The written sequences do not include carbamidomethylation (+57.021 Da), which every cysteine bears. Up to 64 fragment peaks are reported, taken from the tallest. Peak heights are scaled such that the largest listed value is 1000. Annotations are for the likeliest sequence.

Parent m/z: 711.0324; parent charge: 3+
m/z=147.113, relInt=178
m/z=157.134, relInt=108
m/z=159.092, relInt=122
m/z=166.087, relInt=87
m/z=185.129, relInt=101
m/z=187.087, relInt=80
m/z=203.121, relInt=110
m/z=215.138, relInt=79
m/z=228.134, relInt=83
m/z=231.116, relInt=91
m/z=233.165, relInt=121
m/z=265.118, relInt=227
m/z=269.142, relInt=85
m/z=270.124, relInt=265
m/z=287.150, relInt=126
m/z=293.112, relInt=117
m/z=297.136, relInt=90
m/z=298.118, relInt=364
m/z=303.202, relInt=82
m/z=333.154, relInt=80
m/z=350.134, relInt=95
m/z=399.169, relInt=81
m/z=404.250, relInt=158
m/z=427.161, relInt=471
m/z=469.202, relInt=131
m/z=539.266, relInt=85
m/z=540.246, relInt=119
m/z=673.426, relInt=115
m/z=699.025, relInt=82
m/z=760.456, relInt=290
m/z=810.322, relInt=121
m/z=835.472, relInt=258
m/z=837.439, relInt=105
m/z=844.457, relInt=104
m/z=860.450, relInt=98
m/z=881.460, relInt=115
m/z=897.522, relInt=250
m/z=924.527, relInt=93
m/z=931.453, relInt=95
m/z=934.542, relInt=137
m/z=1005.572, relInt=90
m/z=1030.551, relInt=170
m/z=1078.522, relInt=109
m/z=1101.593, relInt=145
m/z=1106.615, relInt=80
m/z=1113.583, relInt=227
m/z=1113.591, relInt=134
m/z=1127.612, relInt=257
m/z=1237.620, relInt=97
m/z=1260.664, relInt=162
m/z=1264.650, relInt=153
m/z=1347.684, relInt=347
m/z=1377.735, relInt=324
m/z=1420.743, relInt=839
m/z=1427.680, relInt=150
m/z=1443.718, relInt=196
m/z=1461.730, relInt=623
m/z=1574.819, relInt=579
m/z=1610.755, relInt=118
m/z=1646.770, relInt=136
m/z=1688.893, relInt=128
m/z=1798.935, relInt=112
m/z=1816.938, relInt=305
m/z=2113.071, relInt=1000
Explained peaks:
- y1+, 147.11
- immonium W, 159.09
- int LN, 228.13
- a2+, 287.15
- b2-H2O+, 297.14
- b2-NH3+, 298.12
- y3+, 303.20
- y4+, 404.25
- b3-NH3+, 427.16
- b4-H2O+, 539.27
- b4-NH3+, 540.25
- y7+, 673.43
- y8+, 760.46
- y16++, 844.46
- y9+, 897.52
- y11+, 1113.59
- y12+, 1260.66
- y13+, 1347.68
- y14-H2O+, 1443.72
- y14+, 1461.73
- y15+, 1574.82
- b14-H2O+, 1610.76
- y17-H2O+, 1798.94
- y17+, 1816.94
Match: QWELLNSFSEHSGLVTGVK (99%)
PTMs: none | Formula: C96H147N25O30 | Precursor error: +0.4 ppm | Share of listed intensity explained: 43% | Backbone bonds with an ion: 13 of 18 | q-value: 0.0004 | Protein match: Pre-mRNA-processing factor 19 (NEMVEDRAFT_v1g199033, A7RLW2)

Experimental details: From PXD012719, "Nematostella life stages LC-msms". Sampled organism(s): Nematostella vectensis. Proteins were proteolysed with trypsin. The peptides were measured on Q Exactive. The peak lists were processed by MaxQuant, which moves fragments of known charge to their 1+ m/z.